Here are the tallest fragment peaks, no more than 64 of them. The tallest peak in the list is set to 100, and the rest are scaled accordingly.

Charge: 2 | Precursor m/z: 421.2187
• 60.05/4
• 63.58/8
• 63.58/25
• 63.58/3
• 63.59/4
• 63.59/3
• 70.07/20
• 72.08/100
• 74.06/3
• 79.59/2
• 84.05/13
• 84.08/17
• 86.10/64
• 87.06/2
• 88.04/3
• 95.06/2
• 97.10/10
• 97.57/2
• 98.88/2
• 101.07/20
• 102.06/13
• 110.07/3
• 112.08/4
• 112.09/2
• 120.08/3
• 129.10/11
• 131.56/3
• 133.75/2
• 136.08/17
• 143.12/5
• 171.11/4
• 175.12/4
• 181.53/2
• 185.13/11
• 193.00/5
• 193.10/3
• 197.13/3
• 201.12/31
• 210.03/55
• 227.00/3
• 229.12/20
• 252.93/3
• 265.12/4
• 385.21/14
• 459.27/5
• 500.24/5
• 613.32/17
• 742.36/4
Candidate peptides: {"VELDAER(+10)": "confident, 99%"}
Mods: a heavy SILAC label on R7
Chemical formula: C28[13C]6H58N6[15N]4O14
Theoretical neutral mass: 840.4217 Da
Explained intensity: 52%
Order not shown by the fragments: A5-E6
Matched peaks: 72.08 (immonium V), 84.05 (immonium E-18), 86.10 (immonium L/I), 88.04 (immonium D), 102.06 (immonium E), 185.13 (y1), 201.12 (a2), 229.12 (b2), 385.21 (y3), 500.24 (y4), 613.32 (y5), 742.36 (y6)

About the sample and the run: Digested with trypsin. MS2 spectra: HCD, acquired on Q Exactive Plus.